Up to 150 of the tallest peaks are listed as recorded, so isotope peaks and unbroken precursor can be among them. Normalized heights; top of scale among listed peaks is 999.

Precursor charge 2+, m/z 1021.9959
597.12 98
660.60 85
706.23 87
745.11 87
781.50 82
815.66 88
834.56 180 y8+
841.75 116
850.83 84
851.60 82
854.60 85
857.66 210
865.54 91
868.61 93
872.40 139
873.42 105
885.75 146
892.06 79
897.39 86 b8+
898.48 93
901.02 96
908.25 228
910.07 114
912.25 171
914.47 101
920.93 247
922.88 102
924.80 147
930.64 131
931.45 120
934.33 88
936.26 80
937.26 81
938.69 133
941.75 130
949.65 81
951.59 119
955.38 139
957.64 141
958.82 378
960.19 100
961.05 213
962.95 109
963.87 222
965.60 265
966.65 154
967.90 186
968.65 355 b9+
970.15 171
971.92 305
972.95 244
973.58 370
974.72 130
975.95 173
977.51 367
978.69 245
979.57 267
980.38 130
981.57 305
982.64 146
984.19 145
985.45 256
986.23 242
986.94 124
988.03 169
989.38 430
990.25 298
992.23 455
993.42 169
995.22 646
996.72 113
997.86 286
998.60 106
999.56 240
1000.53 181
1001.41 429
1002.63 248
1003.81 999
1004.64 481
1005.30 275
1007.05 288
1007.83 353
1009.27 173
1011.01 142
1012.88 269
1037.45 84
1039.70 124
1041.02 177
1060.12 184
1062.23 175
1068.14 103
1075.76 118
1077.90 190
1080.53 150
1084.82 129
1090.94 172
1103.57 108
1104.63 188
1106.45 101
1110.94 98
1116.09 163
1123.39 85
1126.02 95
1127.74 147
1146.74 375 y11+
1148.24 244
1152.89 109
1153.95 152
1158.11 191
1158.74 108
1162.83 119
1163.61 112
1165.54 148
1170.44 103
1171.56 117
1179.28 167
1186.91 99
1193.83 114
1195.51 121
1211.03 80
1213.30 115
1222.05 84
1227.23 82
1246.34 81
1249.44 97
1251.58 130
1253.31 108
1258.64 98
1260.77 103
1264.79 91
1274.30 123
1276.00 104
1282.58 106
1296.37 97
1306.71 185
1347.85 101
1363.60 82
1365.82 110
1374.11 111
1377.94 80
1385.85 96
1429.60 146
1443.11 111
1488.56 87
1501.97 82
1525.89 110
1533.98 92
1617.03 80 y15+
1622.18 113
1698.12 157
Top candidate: LPTDDQLNAQISSGFHDGK [50%]

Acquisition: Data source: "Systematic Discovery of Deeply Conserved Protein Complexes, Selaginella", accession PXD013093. Sample from Selaginella moellendorffii. Sample conditions: run type: fraction series; material: green tissue; extract: native protein extract, size exclusion chromatography; fraction: SEC fraction 20. enzyme=trypsin. The measurements were made on Orbitrap Fusion Lumos. Fragments were measured at unit resolution, so match them within 0.5 m/z.